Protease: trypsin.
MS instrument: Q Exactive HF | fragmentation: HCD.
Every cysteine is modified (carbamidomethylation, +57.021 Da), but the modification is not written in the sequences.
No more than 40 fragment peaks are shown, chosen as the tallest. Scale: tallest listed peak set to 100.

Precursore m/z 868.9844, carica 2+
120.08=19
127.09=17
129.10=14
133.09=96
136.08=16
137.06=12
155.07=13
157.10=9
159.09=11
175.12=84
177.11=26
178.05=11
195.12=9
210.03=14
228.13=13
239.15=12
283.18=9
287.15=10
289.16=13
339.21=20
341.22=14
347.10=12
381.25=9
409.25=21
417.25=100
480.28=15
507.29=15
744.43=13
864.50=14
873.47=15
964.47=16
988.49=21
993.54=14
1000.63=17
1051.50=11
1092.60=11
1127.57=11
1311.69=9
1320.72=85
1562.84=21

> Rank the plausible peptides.
  [-17.0265]-QIALALRDEVLDLER (prob. 0.99)

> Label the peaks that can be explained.
y1 175.12
a4 381.25
b4 409.25
y3 417.25
b5 480.28
y6 744.43
b8 864.50
y7 873.47
y8 988.49
b9 993.54
b10 1092.60
y9-NH3 1127.57
y11-NH3 1311.69
b12 1320.72
b14 1562.84

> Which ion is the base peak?
The ion at m/z 417.25 is y3, corresponding to the last 3 residues (LER), charge 1+.

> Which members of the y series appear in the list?
y1, y3, y6, y7 and y8.

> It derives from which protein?
5-methyltetrahydropteroyltriglutamate--homocysteine methyltransferase (metE, A0A0S4KPR4), residues 586 to 600.